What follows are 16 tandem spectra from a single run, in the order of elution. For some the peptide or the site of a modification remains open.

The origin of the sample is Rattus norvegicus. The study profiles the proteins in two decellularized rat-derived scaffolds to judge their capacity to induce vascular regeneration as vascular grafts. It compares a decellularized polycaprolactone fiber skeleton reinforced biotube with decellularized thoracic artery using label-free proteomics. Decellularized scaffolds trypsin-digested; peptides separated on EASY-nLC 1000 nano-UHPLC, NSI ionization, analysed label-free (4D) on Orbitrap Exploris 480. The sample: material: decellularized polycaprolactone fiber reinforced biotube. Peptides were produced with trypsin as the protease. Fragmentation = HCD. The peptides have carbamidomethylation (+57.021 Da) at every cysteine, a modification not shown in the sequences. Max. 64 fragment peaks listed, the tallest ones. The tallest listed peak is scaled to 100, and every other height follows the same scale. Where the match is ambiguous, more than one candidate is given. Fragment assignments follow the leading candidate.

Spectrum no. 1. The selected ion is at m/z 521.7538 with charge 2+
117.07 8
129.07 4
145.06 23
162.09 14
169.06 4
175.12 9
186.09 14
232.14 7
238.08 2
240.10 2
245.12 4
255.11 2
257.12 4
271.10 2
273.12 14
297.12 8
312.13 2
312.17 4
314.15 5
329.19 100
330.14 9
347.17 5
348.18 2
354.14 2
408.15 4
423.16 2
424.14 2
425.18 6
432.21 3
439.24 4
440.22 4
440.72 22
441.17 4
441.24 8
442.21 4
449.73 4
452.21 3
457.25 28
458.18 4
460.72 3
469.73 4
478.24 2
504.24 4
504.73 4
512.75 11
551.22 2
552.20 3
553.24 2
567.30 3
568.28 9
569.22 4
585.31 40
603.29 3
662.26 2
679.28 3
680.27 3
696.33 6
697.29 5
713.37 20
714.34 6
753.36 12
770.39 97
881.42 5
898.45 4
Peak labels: y(1) +R at 175.12, y(2) +G at 232.14, y(3) +P at 329.19, y(4) +Q at 457.25, y(5) +Q at 585.31, y(6) +Q at 713.37, y(7) +G at 770.39, y(8) +Q at 898.45, y(8)(2+) at 449.73, y(9)(2+) +G at 478.24, b(2) +SG at 145.06, b(3) +Q at 273.12, b(4) +G at 330.14, y(3)-NH3 at 312.17, y(4)-H2O at 439.24, y(4)-NH3 at 440.22, y(5)-NH3 at 568.28, y(7)-NH3 at 753.36, y(8)-NH3 at 881.42, y(9)-NH3(2+) at 469.73, b(3)-H2O at 255.11, b(4)-H2O at 312.13, b(7)-NH3 at 697.29, a(2) at 117.07, a(3) at 245.12, precursor-H2O(2+) at 512.75, int(GQ) at 186.09, int(QQ) at 257.12, int(QGQ) at 314.15, int(QGQQ) at 442.21
Candidates:
1. SGQGQQQPGR | 0.99

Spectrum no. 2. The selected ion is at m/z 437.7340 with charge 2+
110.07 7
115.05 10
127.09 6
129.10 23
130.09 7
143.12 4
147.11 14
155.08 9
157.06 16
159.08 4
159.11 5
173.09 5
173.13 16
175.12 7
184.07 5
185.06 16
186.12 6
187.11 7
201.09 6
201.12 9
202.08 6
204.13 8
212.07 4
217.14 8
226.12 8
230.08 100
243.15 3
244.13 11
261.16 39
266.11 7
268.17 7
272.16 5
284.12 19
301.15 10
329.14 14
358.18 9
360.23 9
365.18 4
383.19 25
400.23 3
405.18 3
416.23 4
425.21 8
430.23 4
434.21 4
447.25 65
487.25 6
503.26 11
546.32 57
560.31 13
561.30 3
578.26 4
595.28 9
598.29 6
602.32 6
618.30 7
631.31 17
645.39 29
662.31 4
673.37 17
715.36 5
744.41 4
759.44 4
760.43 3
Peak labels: y(1) +K at 147.11, y(2) +N at 261.16, y(3) +V at 360.23, y(4) +S at 447.25, y(5) +V at 546.32, y(6) +V at 645.39, y(7) +N at 759.44, b(2) +N(+0.98)N at 230.08, b(3) +V at 329.14, y(1)-H2O at 129.10, y(1)-NH3 at 130.09, y(2)-H2O at 243.15, y(2)-NH3 at 244.13, y(4)-NH3 at 430.23, b(2)-H2O at 212.07, a(2) at 202.08, a(3) at 301.15, int(VS-CO) at 159.11, int(VS) at 187.11
Candidates:
1. N(+0.98)NVVSVNK | 0.70
2. NN(+0.98)VVSVNK | 0.25
Same sequence; the site is what is uncertain.

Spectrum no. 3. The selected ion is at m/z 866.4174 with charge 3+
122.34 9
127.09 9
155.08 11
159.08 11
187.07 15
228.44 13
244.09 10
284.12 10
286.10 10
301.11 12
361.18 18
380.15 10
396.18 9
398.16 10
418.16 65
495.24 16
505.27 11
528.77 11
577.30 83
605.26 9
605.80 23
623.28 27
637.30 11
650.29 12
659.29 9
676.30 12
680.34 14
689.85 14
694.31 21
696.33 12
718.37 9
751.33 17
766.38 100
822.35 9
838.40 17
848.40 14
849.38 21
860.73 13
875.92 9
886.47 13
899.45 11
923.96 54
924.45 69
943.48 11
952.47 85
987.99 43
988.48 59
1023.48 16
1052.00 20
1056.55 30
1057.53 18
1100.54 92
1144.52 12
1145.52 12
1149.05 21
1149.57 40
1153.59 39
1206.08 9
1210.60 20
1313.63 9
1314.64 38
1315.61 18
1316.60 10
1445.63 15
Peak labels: y(3) +GER at 361.18, y(8) at 886.47, y(10) +P(+15.99)G at 1056.55, y(10)(2+) at 528.77, y(11) +P at 1153.59, y(11)(2+) at 577.30, y(12) +G at 1210.60, y(12)(2+) at 605.80, y(14)(2+) +PA at 689.85, y(15)(2+) +G at 718.37, y(20)(2+) at 923.96, y(21)(2+) +G at 952.47, y(22)(2+) +A at 987.99, y(23)(2+) +A at 1023.48, y(24)(2+) +G at 1052.00, y(25)(2+) +P at 1100.54, y(26)(2+) +P at 1149.05, y(28)(2+) +GG at 1206.08, b(2) +GE at 187.07, b(3) +G at 244.09, b(4) +G at 301.11, b(5) +P at 398.16, b(8) +PGA at 623.28, b(9) +A at 694.31, b(10) +G at 751.33, b(11) +P at 848.40, b(17) at 1316.60, y(21)-H2O(2+) at 943.48, b(5)-H2O at 380.15, b(8)-H2O at 605.26, b(9)-H2O at 676.30, b(15)-H2O at 1144.52, a(2) at 159.08, precursor-NH3(3+) at 860.73, int(GP-CO) at 127.09, int(GP) at 155.08, int(P(+15.99)GP(+15.99)) at 284.12, y(20)(2+) isotope at 924.45, y(22)(2+) isotope at 988.48, b(15)-H2O isotope at 1145.52
Candidates:
1. GEGGPPGAAGPP(+15.99)GGSGPAGPP(+15.99)GP(+15.99)QGVKGER | 0.65

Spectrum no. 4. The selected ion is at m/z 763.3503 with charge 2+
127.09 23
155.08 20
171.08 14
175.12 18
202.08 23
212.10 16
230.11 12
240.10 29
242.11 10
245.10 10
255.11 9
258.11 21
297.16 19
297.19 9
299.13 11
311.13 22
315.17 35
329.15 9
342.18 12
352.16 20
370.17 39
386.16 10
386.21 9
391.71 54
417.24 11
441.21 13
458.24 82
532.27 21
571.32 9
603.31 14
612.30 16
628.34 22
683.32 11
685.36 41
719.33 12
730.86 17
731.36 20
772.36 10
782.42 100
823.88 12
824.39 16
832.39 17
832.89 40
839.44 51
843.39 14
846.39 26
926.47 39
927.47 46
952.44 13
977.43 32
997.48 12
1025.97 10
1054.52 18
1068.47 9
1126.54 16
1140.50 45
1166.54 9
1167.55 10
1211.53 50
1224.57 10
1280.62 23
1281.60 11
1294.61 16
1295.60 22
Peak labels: y(4) at 417.24, y(5) +N(+0.98) at 532.27, y(6) +A at 603.31, y(7) +Q at 731.36, y(8) +D at 846.39, y(9) +M at 977.43, y(10) +Y at 1140.50, y(11) +A at 1211.53, b(2) +NS at 202.08, b(3) +I at 315.17, b(3)-H2O at 297.16, int(N(+0.98)GNV) at 386.16
Candidates:
1. NSIAYMDQAN(+0.98)GNVK | 0.98

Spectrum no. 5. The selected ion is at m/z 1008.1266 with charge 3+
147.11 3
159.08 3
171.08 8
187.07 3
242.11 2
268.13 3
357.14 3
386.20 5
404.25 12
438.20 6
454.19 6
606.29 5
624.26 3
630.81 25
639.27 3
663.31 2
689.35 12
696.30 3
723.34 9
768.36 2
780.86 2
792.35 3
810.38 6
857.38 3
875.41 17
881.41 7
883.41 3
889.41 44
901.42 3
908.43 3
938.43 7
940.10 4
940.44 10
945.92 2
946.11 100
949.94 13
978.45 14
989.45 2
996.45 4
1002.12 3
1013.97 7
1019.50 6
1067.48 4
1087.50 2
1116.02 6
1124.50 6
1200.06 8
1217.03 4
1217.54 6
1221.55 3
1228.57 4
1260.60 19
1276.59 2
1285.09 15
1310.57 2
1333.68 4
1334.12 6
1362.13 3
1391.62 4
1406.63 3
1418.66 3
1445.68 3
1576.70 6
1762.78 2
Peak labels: y(1) +K at 147.11, y(4) +TGV at 404.25, y(7) +P(+15.99)GD at 689.35, y(9) +GE at 875.41, y(20)(2+) at 949.94, y(21)(2+) +G at 978.45, y(22)(2+) +A at 1013.97, y(23)(2+) +F at 1087.50, y(24)(2+) +G at 1116.02, y(26)(2+) +PA at 1200.06, y(27)(2+) +G at 1228.57, y(28)(2+) +P(+15.99) at 1285.09, y(30)(2+) +GP at 1362.13, y(31)(2+) +P(+15.99) at 1418.66, y(31)(3+) at 946.11, b(2) +GE at 187.07, b(4) +P(+15.99)G at 357.14, b(5) +P at 454.19, b(7) +P(+15.99)G at 624.26, b(9) +PA at 792.35, b(11) +GF at 996.45, b(12) +A at 1067.48, b(13) +G at 1124.50, y(28)-NH3(2+) at 1276.59, a(2) at 159.08, precursor-H2O(3+) at 1002.12, int(AGP(+15.99)) at 242.11, int(P(+15.99)GP) at 268.13, int(AKGE) at 386.20, int(P(+15.99)GPP(+15.99)G) at 438.20
Candidates:
1. GEP(+15.99)GPP(+15.99)GPAGFAGP(+15.99)P(+15.99)GADGQP(+15.99)GAKGEP(+15.99)GDTGVK | 0.40

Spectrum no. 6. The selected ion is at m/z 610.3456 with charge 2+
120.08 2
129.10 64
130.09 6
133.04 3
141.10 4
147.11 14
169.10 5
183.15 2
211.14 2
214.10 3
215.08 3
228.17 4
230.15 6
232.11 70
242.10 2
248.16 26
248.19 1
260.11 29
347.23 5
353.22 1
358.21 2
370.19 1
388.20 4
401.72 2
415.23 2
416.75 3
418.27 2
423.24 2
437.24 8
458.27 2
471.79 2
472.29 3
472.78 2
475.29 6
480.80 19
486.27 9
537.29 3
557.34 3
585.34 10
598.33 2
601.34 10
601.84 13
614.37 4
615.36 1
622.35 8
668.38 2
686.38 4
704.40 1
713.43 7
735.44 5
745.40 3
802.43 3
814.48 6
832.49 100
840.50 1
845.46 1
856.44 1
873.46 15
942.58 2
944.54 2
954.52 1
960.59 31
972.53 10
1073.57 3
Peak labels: y(1) +K at 147.11, y(2) +T at 248.16, y(3) +V at 347.23, y(4) +A at 418.27, y(5) +G at 475.29, y(6) +F at 622.35, y(7) +L at 735.44, y(8) +P at 832.49, y(8)(2+) at 416.75, y(9) +K at 960.59, y(9)(2+) at 480.80, b(2) +CV at 260.11, b(3) +K at 388.20, b(6) +PLF at 745.40, b(7) +G at 802.43, b(7)(2+) at 401.72, b(8) +A at 873.46, b(8)(2+) at 437.24, b(9) +V at 972.53, b(10) +T at 1073.57, b(10)(2+) at 537.29, y(1)-H2O at 129.10, y(1)-NH3 at 130.09, y(2)-H2O at 230.15, y(8)-H2O at 814.48, y(9)-H2O at 942.58, y(9)-H2O(2+) at 471.79, y(9)-NH3(2+) at 472.29, b(2)-H2O at 242.10, b(3)-H2O at 370.19, b(8)-NH3 at 856.44, b(9)-H2O at 954.52, a(1) at 133.04, a(2) at 232.11, a(8) at 845.46, a(9) at 944.54, precursor-H2O(2+) at 601.34, precursor-NH3(2+) at 601.84, int(PL-CO) at 183.15, int(PL) at 211.14, int(VK) at 228.17, int(PLF) at 358.21, int(PLFG) at 415.23, int(PLFGA) at 486.27, int(PLFGAV) at 585.34, imm(F) at 120.08
Candidates:
1. CVKPLFGAVTK | 0.99

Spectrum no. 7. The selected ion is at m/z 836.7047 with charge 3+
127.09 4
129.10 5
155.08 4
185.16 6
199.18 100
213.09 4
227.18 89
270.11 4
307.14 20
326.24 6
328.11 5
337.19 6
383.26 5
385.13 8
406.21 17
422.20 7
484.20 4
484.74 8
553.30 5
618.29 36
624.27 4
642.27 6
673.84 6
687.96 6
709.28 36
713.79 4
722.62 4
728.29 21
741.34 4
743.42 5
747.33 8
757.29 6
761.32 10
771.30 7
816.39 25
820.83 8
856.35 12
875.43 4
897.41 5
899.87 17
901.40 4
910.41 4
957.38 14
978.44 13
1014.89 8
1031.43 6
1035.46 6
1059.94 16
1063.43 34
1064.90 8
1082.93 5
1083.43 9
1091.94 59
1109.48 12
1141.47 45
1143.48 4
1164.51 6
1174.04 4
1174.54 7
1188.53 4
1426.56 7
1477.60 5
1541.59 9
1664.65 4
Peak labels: y(2) +CK at 307.14, y(3) +V at 406.21, y(5) +PD at 618.29, y(6) +E at 747.33, y(7) +K at 875.43, y(8) +C at 1035.46, y(9) +E at 1164.51, y(11) +M(+15.99)D at 1426.56, y(11)(2+) at 713.79, y(12) +D at 1541.59, y(12)(2+) at 771.30, y(13)(2+) +V at 820.83, y(14)(2+) +A at 856.35, y(15)(2+) +S at 899.87, y(16)(2+) +D at 957.38, y(17)(2+) +D at 1014.89, y(18)(2+) +P at 1063.43, y(19)(2+) +G at 1091.94, y(19)(3+) at 728.29, y(20)(2+) +V at 1141.47, y(20)(3+) at 761.32, b(2) +II at 227.18, b(3) +V at 326.24, b(4) +G at 383.26, y(1)-H2O at 129.10, y(12)-CH4SO at 1477.60, y(18)-CH4SO(2+) at 1031.43, y(19)-CH4SO(2+) at 1059.94, y(19)-H2O(2+) at 1082.93, y(19)-NH3(2+) at 1083.43, a(2) at 199.18, int(GP-CO) at 127.09, int(GP) at 155.08, int(PD) at 213.09, int(GPD) at 270.11, int(PDD) at 328.11, int(GPDD) at 385.13
Candidates:
1. IIVGPDDSAVDM(+15.99)DECKEPDVCK | 0.99

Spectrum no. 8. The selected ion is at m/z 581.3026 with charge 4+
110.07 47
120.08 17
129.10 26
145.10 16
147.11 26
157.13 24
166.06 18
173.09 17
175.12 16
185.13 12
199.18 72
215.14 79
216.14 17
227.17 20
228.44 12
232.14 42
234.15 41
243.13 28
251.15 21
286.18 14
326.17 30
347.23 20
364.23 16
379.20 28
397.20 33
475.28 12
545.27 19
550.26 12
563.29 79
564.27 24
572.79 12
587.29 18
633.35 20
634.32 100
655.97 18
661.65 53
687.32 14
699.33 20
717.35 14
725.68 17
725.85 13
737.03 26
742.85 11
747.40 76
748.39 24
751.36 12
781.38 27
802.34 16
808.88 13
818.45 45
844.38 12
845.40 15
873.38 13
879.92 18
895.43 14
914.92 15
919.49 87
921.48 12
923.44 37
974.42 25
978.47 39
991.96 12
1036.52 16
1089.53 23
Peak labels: y(1) +K at 147.11, y(2) +S at 234.15, y(3) +I at 347.23, y(4) +Q at 475.28, y(6) +SA at 633.35, y(10)(2+) at 587.29, y(13)(2+) +DNV at 751.36, y(14)(2+) +D at 808.88, y(15)(2+) +A at 844.38, y(17)(2+) +GT at 923.44, y(18)(2+) +H at 991.96, y(18)(3+) at 661.65, y(19)(3+) +I at 699.33, y(20)(3+) +L at 737.03, b(2) +LL at 227.17, b(13)(2+) at 717.35, b(14)(2+) +Q at 781.38, b(15)(2+) +Q at 845.40, y(1)-H2O at 129.10, y(13)-NH3(2+) at 742.85, y(17)-NH3(2+) at 914.92, b(16)-H2O(2+) at 879.92, b(19)-NH3(2+) at 1036.52, a(2) at 199.18, int(LIH) at 364.23, imm(H) at 110.07, imm(F) at 120.08
Candidates:
1. LLIHGTADDNVHFQQSAQISK | 0.99

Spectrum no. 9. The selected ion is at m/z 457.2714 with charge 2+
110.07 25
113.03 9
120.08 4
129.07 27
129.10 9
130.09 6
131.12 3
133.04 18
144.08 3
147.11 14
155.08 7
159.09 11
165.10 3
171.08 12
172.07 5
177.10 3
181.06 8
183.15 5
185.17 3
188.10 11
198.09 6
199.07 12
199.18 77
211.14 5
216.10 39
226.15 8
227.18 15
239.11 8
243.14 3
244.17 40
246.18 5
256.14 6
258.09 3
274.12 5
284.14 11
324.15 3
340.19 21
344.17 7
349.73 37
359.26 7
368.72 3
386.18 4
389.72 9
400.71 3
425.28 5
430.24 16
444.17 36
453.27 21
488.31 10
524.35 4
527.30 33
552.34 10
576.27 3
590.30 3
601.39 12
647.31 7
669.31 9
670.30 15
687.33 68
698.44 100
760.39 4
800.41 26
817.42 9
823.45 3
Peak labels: y(1) +K at 147.11, y(2) +V at 246.18, y(3) +I at 359.26, y(4) +E at 488.31, y(5) +L at 601.39, y(6) +P at 698.44, y(6)(2+) at 349.73, b(2) +TN at 216.10, y(1)-H2O at 129.10, y(1)-NH3 at 130.09, b(2)-H2O at 198.09, b(2)-NH3 at 199.07, a(2) at 188.10, int(PLE) at 340.19, int(PLEI) at 453.27, int(PLEIV) at 552.34
Candidates:
1. TNPLEIVK | 0.99

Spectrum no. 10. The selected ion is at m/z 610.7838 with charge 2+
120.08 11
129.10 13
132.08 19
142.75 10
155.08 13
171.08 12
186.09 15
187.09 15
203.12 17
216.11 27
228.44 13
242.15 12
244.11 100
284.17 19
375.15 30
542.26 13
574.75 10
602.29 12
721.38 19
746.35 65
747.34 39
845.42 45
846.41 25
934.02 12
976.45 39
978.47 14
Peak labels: y(2) +HK at 284.17, y(4) +EE at 542.26, y(6) +GF at 746.35, y(7) +V at 845.42, y(8) +M at 976.45, b(2) +GW at 244.11, b(3) +M at 375.15, y(1)-H2O at 129.10, a(2) at 216.11, imm(F) at 120.08
Candidates:
1. GWMVGFEEHK selected as M+1 | 0.99

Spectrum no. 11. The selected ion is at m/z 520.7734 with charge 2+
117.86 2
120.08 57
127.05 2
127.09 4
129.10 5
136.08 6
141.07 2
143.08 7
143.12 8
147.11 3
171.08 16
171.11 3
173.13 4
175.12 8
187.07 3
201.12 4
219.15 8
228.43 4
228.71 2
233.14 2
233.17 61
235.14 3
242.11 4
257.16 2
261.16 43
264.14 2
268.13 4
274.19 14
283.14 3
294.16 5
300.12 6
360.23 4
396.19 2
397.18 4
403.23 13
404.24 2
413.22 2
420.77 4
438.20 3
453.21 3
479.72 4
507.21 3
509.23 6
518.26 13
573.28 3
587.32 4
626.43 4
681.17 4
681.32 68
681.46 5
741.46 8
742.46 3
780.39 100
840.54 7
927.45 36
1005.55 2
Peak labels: y(1) +R at 175.12, y(2) +V at 274.19, y(3) +E at 403.23, y(4) +D at 518.26, y(5) +Y at 681.32, y(6) +V at 780.39, y(7) +F at 927.45, b(2) +IF at 261.16, b(3) +V at 360.23, y(2)-NH3 at 257.16, a(2) at 233.17, int(VYDE) at 507.21, imm(F) at 120.08, imm(Y) at 136.08
Candidates:
1. IFVYDEVR | 0.99

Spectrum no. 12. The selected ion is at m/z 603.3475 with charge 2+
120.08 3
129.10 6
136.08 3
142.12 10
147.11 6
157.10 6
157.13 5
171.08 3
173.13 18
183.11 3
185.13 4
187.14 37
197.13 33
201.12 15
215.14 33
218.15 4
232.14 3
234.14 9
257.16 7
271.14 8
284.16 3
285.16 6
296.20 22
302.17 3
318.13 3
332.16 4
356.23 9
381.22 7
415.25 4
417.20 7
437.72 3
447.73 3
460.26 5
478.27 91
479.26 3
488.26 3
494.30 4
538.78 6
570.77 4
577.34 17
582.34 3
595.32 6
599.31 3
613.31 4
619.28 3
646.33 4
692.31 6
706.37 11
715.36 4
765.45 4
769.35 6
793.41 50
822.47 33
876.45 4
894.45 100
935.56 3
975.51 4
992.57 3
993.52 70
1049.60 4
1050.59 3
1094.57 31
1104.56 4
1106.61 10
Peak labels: y(1) +K at 147.11, y(2) +A at 218.15, y(3) +Y at 381.22, y(4) +L at 494.30, y(7) +GTI at 765.45, y(8) +G at 822.47, y(9) +I at 935.56, y(10) +G at 992.57, y(11) +G at 1049.60, y(12) +G at 1106.61, b(2) +VG at 157.10, b(4) +GG at 271.14, b(8) at 599.31, y(2)-NH3 at 201.12, a(2) at 129.10, imm(Y) at 136.08
Candidates:
1. VGGGIGGTILYAK | 0.90

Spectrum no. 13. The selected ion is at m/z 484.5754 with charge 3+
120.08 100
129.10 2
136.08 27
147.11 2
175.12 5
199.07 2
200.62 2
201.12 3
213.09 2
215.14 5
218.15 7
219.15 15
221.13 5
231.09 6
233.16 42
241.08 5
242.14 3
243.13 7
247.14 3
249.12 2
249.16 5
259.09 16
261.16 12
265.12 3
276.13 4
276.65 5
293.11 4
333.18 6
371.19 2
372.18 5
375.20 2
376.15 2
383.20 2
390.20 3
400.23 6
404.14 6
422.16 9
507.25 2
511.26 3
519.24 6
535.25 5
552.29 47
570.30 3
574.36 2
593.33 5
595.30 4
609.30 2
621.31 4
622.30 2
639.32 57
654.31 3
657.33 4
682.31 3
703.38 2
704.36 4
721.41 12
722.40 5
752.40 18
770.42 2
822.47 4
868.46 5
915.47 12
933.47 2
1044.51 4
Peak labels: y(1) +R at 175.12, y(3) +PQ at 400.23, y(3)(2+) at 200.62, y(4)(2+) +T(-18.01) at 242.14, y(5) +S at 570.30, y(6) +S at 657.33, y(7) +L at 770.42, y(8) +Y at 933.47, b(2) +FL at 261.16, b(3) +E at 390.20, b(4) +E at 519.24, b(5) +Y at 682.31, y(3)-NH3 at 383.20, y(5)-H2O at 552.29, y(5)-H2O(2+) at 276.65, y(6)-H2O at 639.32, y(7)-H2O at 752.40, y(8)-H2O at 915.47, y(9)-H2O at 1044.51, a(2) at 233.16, a(5) at 654.31, int(LS) at 201.12, int(LE-CO) at 215.14, int(EE-H2O) at 241.08, int(LE) at 243.13, int(EE) at 259.09, int(EY-CO) at 265.12, int(EY) at 293.11, int(LSST(-18.01)) at 371.19, int(LEE) at 372.18, int(EEY-H2O) at 404.14, int(EEY) at 422.16, imm(F) at 120.08, imm(Y) at 136.08
Candidates:
1. FLEEYLSST(-18.01)PQR | 0.70
2. FLEEYLSS(-18.01)TPQR | 0.15
3. FLEEYLS(-18.01)STPQR | 0.05
Same sequence; the site is what is uncertain.

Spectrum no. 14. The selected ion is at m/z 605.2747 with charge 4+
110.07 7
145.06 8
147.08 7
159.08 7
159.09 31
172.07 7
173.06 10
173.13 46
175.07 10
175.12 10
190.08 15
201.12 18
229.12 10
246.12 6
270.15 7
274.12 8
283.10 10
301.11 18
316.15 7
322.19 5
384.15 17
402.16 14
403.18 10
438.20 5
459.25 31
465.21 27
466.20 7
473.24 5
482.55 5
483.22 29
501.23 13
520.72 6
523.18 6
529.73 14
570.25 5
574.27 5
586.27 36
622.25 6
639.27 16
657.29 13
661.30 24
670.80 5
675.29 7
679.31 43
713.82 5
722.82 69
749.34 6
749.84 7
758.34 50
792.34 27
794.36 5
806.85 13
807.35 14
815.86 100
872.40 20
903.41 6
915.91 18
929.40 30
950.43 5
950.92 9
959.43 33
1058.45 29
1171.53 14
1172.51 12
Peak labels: y(1) +R at 175.12, y(2) +F at 322.19, y(3) +H at 459.25, y(4) +D at 574.27, y(5) +S at 661.30, y(6) +M at 792.34, y(7) +H at 929.40, y(7)(2+) at 465.21, y(8) +E at 1058.45, y(8)(2+) at 529.73, y(9) +L at 1171.53, y(9)(2+) at 586.27, y(10)(2+) +W at 679.31, y(11)(2+) +S at 722.82, y(12)(2+) +A at 758.34, y(13)(2+) +D at 815.86, y(14)(2+) +L at 872.40, y(15)(2+) +S at 915.91, y(16)(2+) +S at 959.43, b(2) +N(+0.98)G at 173.06, b(3) +Q at 301.11, b(4) +T at 402.16, b(5) +V at 501.23, b(7) +SS at 675.29, b(9) +LD at 903.41, y(8)-H2O(2+) at 520.72, y(10)-NH3(2+) at 670.80, y(11)-H2O(2+) at 713.82, y(13)-H2O(2+) at 806.85, y(13)-NH3(2+) at 807.35, y(16)-H2O(2+) at 950.43, y(16)-NH3(2+) at 950.92, b(3)-H2O at 283.10, b(4)-H2O at 384.15, b(5)-H2O at 483.22, b(6)-H2O at 570.25, b(7)-H2O at 657.29, a(2) at 145.06, a(5) at 473.24, int(SS-CO) at 147.08, int(AS) at 159.08, int(TV-CO) at 173.13, int(SS) at 175.07, int(TV) at 201.12, int(LD) at 229.12, int(SW-CO) at 246.12, int(SW) at 274.12, int(SLD) at 316.15, int(SSLD) at 403.18, imm(H) at 110.07, imm(W) at 159.09
Candidates:
1. N(+0.98)GQTVSSLDASWLEHMSDHFR | 0.98

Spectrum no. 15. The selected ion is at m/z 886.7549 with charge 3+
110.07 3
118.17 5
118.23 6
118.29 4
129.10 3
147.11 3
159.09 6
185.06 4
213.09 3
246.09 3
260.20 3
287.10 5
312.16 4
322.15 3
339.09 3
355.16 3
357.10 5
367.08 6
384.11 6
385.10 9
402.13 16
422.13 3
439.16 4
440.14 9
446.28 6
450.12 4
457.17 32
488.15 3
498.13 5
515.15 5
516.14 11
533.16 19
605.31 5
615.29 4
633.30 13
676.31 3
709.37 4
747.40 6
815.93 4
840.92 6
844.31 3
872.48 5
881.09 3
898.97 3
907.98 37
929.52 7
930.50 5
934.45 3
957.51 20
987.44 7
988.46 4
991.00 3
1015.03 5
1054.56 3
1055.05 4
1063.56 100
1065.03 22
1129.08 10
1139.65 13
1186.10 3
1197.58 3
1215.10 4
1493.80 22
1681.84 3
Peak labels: y(1) +K at 147.11, y(2) +L at 260.20, y(3) +W at 446.28, y(7) at 872.48, y(8) +G at 929.52, y(10) +PL at 1139.65, y(13) +PQE at 1493.80, y(13)(2+) at 747.40, y(14)(2+) +H at 815.93, y(16)(2+) +PS at 907.98, y(17)(2+) +V at 957.51, y(18)(2+) +D at 1015.03, y(19)(2+) +P at 1063.56, y(20)(2+) +M at 1129.08, y(21)(2+) +N at 1186.10, b(4) at 402.13, b(5) +M at 533.16, b(8) +PDV at 844.31, y(1)-H2O at 129.10, y(16)-H2O(2+) at 898.97, y(19)-H2O(2+) at 1054.56, y(19)-NH3(2+) at 1055.05, b(4)-H2O at 384.11, b(4)-NH3 at 385.10, b(5)-H2O at 515.15, b(5)-NH3 at 516.14, precursor-NH3(3+) at 881.09, int(PD) at 213.09, int(NM) at 246.09, int(N(+0.98)GN) at 287.10, int(PDV) at 312.16, int(PSH) at 322.15, int(PQE) at 355.16, int(PDVPSH) at 633.30, imm(H) at 110.07, imm(W) at 159.09
Candidates:
1. DN(+0.98)GNMPDVPSHPQEPLGPSLEWLK | 0.35
2. DN(+0.98)GNMPDVPSHPQEPLGPSLEWIK | 0.35
3. DNGN(+0.98)MPDVPSHPQEPLGPSLEWLK | 0.20

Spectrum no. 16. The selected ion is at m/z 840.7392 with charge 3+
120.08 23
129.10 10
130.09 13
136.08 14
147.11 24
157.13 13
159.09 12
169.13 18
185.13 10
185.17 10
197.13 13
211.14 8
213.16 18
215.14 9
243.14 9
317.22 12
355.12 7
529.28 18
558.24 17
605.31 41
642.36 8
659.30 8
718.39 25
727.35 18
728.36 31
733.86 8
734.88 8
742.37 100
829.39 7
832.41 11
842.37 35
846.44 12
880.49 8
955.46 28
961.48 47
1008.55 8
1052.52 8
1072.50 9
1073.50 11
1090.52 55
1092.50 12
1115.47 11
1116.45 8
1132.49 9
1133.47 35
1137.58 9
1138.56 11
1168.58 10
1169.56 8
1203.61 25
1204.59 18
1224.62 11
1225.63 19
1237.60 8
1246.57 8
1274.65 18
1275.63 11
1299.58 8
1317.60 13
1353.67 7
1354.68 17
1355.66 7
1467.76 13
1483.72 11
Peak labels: y(1) +K at 147.11, y(3) +GL at 317.22, y(5) +CQ at 605.31, y(6) +I at 718.39, y(7) +Q at 846.44, y(8) +D at 961.48, y(9) +E at 1090.52, y(10) +I at 1203.61, y(11) +A at 1274.65, b(10) at 1133.47, b(11) +I at 1246.57, b(12) +A at 1317.60, y(1)-H2O at 129.10, y(1)-NH3 at 130.09, y(9)-H2O at 1072.50, y(9)-NH3 at 1073.50, b(10)-H2O at 1115.47, b(10)-NH3 at 1116.45, b(12)-H2O at 1299.58, imm(W) at 159.09
Candidates:
1. WN(+0.98)TDNTLGTEIAIEDQICQGLK | 0.50
2. WNTDN(+0.98)TLGTEIAIEDQICQGLK | 0.35
Same sequence; the site is what is uncertain.